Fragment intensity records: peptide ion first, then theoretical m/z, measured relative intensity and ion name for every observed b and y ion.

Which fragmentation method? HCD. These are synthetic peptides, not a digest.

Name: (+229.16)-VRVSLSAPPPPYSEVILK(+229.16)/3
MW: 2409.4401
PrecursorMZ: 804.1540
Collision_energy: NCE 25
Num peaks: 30
376.276 15 y1
471.800 10 b7++
489.360 23 y2
520.327 63 b8++
568.853 40 b9++
602.444 25 y3
617.379 16 b10++
637.882 17 y9++
665.906 2 b11++
686.408 25 y10++
701.512 11 y4
734.934 100 y11++
747.438 11 b12++
770.453 3 y12++
790.954 8 b13++
830.555 5 y5
855.475 27 b14++
871.556 3 b6
905.009 40 b15++
917.587 8 y6
942.593 59 b7
961.551 26 b16++
1018.093 10 b17++
1039.646 11 b8
1080.650 3 y7
1136.699 3 b9
1177.703 20 y8
1274.756 22 y9
1371.808 11 y10
1468.861 2 y11

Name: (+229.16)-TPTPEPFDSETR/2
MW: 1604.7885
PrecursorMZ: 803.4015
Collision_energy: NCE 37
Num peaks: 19
175.119 28 y1
276.167 59 y2
331.218 99 b1
405.209 2 y3
426.198 6 y7++
492.241 100 y4
529.318 28 b3
539.246 3 y9++
607.268 8 y5
754.337 2 y6
755.414 37 b5
851.389 72 y7
980.432 5 y8
1077.485 41 y9
1114.562 13 b8
1178.532 7 y10
1201.594 3 b9
1275.585 83 y11
1330.636 5 b10

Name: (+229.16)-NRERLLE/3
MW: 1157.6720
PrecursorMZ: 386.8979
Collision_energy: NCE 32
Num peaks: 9
148.060 41 y1
250.661 7 b2++
261.145 10 y2
315.182 7 b3++
344.213 100 b1
393.233 17 b4++
408.240 5 y6++
530.330 10 y4
659.372 7 y5

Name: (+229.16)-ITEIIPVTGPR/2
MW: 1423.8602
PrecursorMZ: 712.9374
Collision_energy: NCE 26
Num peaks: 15
272.172 4 y2
329.193 5 y3
343.254 73 b1
444.302 15 b2
573.345 33 b3
626.362 33 y6
686.429 30 b4
739.446 21 y7
799.513 50 b5
852.530 30 y8
981.573 19 y9
995.634 16 b7
1082.620 100 y10
1096.682 10 b8
1153.703 6 b9

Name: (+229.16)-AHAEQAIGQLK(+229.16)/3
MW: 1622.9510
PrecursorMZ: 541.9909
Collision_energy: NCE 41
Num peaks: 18
219.637 30 b2++
255.155 21 b3++
301.207 16 b1
319.677 49 b4++
376.276 52 y1
383.706 100 b5++
419.224 25 b6++
438.266 58 b2
489.360 36 y2
509.303 25 b3
617.418 9 y3
638.346 52 b4
674.440 56 y4
766.405 19 b5
787.524 10 y5
837.442 12 b6
858.561 4 y6
950.526 1 b7

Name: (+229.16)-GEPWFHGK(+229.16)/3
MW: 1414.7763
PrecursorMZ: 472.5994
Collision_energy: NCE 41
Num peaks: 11
285.682 28 y3++
287.192 13 b1
359.216 12 y4++
376.276 15 y1
416.234 85 b2
433.297 100 y2
513.287 40 b3
570.356 30 y3
699.366 28 b4
717.424 9 y4
846.435 7 b5

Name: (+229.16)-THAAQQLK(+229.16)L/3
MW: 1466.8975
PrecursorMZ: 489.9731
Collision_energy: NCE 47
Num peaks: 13
132.102 2 y1
234.642 86 b2++
270.161 37 b3++
305.679 12 b4++
331.218 43 b1
369.708 8 b5++
468.277 100 b2
489.360 39 y2
539.314 37 b3
602.444 14 y3
610.351 19 b4
730.502 4 y4
738.410 5 b5

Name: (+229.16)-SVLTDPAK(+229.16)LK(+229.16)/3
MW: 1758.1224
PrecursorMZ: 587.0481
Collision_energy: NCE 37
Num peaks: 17
317.202 5 b1
376.276 7 y1
416.271 7 b2
423.812 2 y3++
459.331 1 y4++
489.360 5 y2
507.857 100 y5++
529.355 5 b3
565.371 2 y6++
615.895 2 y7++
630.402 3 b4
635.892 3 b8++
672.437 4 y8++
692.434 2 b9++
721.971 1 y9++
745.429 44 b5
1014.708 3 y5

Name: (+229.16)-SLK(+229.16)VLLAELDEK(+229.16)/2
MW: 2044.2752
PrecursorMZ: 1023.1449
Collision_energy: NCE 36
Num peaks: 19
376.276 83 y1
430.286 11 b2
505.318 100 y2
620.345 13 y3
733.429 24 y4
770.989 14 b10++
787.544 52 b3
862.472 27 y5
865.047 24 y11++
886.613 36 b4
933.509 35 y6
999.697 42 b5
1046.593 23 y7
1112.781 33 b6
1159.677 32 y8
1183.818 17 b7
1258.746 19 y9
1312.860 23 b8
1540.971 29 b10

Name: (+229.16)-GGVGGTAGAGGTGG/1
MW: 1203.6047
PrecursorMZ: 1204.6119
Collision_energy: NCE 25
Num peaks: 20
287.192 6 b1
344.213 6 b2
443.282 43 b3
476.210 4 y7
500.303 23 b4
547.247 4 y8
557.324 20 b5
648.295 4 y9
658.372 47 b6
705.316 4 y10
729.409 83 b7
762.338 14 y11
786.431 37 b8
857.468 100 b9
861.406 4 y12
914.489 40 b10
918.428 17 y13
971.511 31 b11
1072.558 54 b12
1129.580 21 b13

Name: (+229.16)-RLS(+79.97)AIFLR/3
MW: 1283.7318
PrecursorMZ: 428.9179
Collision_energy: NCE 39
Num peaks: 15
175.119 82 y1
193.639 69 b1++
218.139 4 y3++
250.181 7 b2++
274.681 2 y4++
288.203 26 y2
333.681 4 b3++
369.199 1 b4++
386.271 13 b1
425.741 6 b5++
435.271 100 y3
499.275 2 b6++
499.355 2 b2
548.355 31 y4
619.393 22 y5

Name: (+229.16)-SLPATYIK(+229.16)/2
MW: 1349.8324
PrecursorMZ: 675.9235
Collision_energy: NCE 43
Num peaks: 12
317.202 100 b1
376.276 35 y1
430.286 32 b2
489.360 14 y2
527.339 2 b3
598.376 6 b4
652.423 7 y3
699.424 6 b5
753.471 5 y4
824.508 2 y5
862.487 3 b6
921.561 9 y6

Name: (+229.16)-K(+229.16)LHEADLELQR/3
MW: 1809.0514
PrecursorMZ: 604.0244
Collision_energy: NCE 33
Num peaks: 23
175.119 60 y1
294.218 20 b1++
303.178 7 y2
350.760 20 b2++
416.262 30 y3
419.289 43 b3++
483.810 53 b4++
519.329 13 b5++
545.304 7 y4
555.781 7 y9++
576.843 100 b6++
587.428 10 b1
633.385 27 b7++
658.388 50 y5
697.906 77 b8++
700.512 7 b2
754.448 20 b9++
773.415 10 y6
818.477 23 b10++
844.452 30 y7
973.495 20 y8
1110.554 10 y9
1223.638 7 y10

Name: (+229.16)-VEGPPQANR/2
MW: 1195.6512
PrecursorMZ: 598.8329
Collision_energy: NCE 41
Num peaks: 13
175.119 41 y1
289.162 5 y2
329.239 32 b1
360.199 6 y3
458.281 37 b2
515.303 100 b3
585.310 8 y5
612.355 17 b4
682.363 18 y6
739.385 75 y7
837.467 23 b6
868.427 42 y8
908.504 8 b7